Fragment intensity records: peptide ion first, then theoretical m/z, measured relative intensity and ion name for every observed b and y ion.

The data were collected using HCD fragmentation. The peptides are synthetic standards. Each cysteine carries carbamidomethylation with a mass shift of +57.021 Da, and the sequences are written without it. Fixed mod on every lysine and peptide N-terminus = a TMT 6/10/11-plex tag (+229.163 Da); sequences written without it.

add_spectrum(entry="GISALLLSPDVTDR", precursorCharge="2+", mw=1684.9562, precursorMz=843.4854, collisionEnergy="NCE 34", peaks=[(175.1190, 100, "y1"), (287.1917, 27, "b1"), (290.1459, 4, "y2"), (391.1936, 8, "y3"), (395.1905, 2, "y7++"), (400.2757, 39, "b2"), (487.3078, 24, "b3"), (490.2620, 88, "y4"), (558.3448, 33, "b4"), (605.2889, 2, "y5"), (671.4290, 44, "b5"), (702.3417, 15, "y6"), (784.5130, 41, "b6"), (789.3737, 20, "y7"), (897.5970, 28, "b7"), (902.4578, 15, "y8"), (984.6291, 20, "b8"), (1015.5419, 12, "y9"), (1128.6259, 7, "y10"), (1196.7089, 10, "b10"), (1199.6631, 4, "y11"), (1286.6951, 10, "y12"), (1295.7772, 1, "b11"), (1399.7792, 1, "y13"), (1511.8518, 3, "b13")])

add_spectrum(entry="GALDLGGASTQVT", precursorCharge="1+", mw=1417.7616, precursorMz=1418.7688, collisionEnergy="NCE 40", peaks=[(287.1917, 23, "b1"), (358.2288, 40, "b2"), (471.3128, 18, "b3"), (586.3398, 100, "b4"), (699.4238, 9, "b5"), (756.4453, 12, "b6"), (813.4668, 14, "b7"), (884.5039, 6, "b8"), (971.5359, 3, "b9")])

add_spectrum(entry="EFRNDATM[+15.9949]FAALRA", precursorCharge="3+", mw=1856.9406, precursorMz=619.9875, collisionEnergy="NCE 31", peaks=[(430.2773, 8, "y4"), (446.2297, 100, "b5++"), (481.7483, 12, "b6++"), (501.3144, 12, "y5"), (532.2722, 12, "b7++"), (605.7899, 12, "b8++"), (648.3828, 21, "y6"), (679.3240, 4, "b9++"), (714.8426, 8, "b10++"), (750.3748, 4, "y13++"), (795.4182, 4, "y7"), (967.5030, 8, "y9")])

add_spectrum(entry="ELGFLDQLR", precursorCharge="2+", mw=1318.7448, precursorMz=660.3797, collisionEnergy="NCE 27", peaks=[(175.1190, 24, "y1"), (288.2030, 2, "y2"), (359.2128, 24, "b1"), (416.2616, 100, "y3"), (472.2969, 17, "b2"), (529.3184, 5, "b3"), (531.2885, 3, "y4"), (644.3726, 4, "y5"), (676.3867, 13, "b4"), (789.4708, 15, "b5"), (791.4410, 3, "y6"), (848.4625, 16, "y7"), (904.4977, 93, "b6"), (961.5466, 21, "y8"), (1032.5563, 16, "b7"), (1145.6404, 14, "b8")])

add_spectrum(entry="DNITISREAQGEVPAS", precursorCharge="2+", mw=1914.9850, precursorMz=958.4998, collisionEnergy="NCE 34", peaks=[(177.0870, 2, "y2"), (274.1397, 37, "y3"), (345.1971, 21, "b1"), (373.2082, 4, "y4"), (459.2401, 13, "b2"), (572.3242, 10, "b3"), (579.8195, 4, "b8++"), (615.3380, 2, "b9++"), (673.3718, 9, "b4"), (679.3673, 6, "b10++"), (707.8781, 10, "b11++"), (772.3993, 100, "b12++"), (786.4559, 11, "b5"), (821.9335, 33, "b13++"), (870.4599, 7, "b14++"), (873.4879, 3, "b6"), (905.9785, 8, "b15++"), (1043.5116, 2, "y10"), (1130.5437, 3, "y11"), (1229.6687, 1, "b9"), (1243.6277, 2, "y12"), (1344.6754, 6, "y13"), (1357.7273, 1, "b10"), (1414.7488, 1, "b11"), (1543.7914, 12, "b12"), (1571.8024, 5, "y15"), (1642.8597, 4, "b13")])

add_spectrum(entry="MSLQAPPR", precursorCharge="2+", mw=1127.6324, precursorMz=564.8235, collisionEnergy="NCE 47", peaks=[(175.1190, 68, "y1"), (272.1717, 17, "y2"), (361.2107, 39, "b1"), (369.2245, 57, "y3"), (440.2616, 20, "y4"), (448.2427, 85, "b2"), (561.3268, 83, "b3"), (568.3202, 7, "y5"), (681.4042, 7, "y6"), (689.3854, 100, "b4"), (760.4225, 29, "b5"), (768.4363, 14, "y7")])

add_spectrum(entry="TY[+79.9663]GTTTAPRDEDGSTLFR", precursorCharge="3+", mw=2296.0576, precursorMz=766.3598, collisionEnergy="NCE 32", peaks=[(175.1190, 55, "y1"), (322.1874, 7, "y2"), (331.2179, 10, "b1"), (536.3191, 3, "y4"), (574.2476, 4, "b2"), (629.8052, 13, "b9++"), (646.8151, 42, "y11++"), (680.3726, 85, "y6"), (682.3337, 27, "y12++"), (687.3186, 23, "b10++"), (732.3167, 6, "b4"), (732.8575, 15, "y13++"), (751.8399, 13, "b11++"), (783.3813, 11, "y14++"), (795.3995, 12, "y7"), (809.3534, 100, "b12++"), (833.3644, 6, "b5"), (833.9052, 3, "y15++"), (837.8641, 6, "b13++"), (862.4159, 5, "y16++"), (881.3801, 3, "b14++"), (924.4421, 13, "y8"), (931.9040, 6, "b15++"), (934.4120, 6, "b6"), (983.9307, 7, "y17++"), (988.4460, 17, "b16++"), (1005.4492, 9, "b7"), (1039.4691, 12, "y9"), (1061.9802, 18, "b17++")])

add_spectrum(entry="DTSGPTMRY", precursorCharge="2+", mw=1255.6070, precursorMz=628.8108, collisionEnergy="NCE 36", peaks=[(182.0812, 12, "y1"), (338.1823, 8, "y2"), (345.1971, 47, "b1"), (446.2448, 13, "b2"), (469.2228, 11, "y3"), (533.2769, 24, "b3"), (538.2738, 36, "b8++"), (590.2983, 91, "b4"), (667.3232, 10, "y5"), (687.3511, 6, "b5"), (724.3447, 11, "y6"), (788.3987, 91, "b6"), (811.3767, 19, "y7"), (912.4244, 100, "y8"), (919.4393, 26, "b7")])

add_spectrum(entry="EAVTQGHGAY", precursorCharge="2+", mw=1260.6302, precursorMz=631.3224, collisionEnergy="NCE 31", peaks=[(182.0812, 4, "y1"), (359.2128, 3, "b1"), (430.2499, 5, "b2"), (447.1987, 9, "y4"), (476.7561, 43, "b7++"), (504.2201, 5, "y5"), (505.2668, 100, "b8++"), (529.3184, 12, "b3"), (540.7854, 57, "b9++"), (630.3660, 12, "b4"), (632.2787, 1, "y6"), (733.3264, 3, "y7"), (758.4246, 21, "b5"), (815.4460, 55, "b6"), (903.4319, 1, "y9"), (952.5049, 3, "b7")])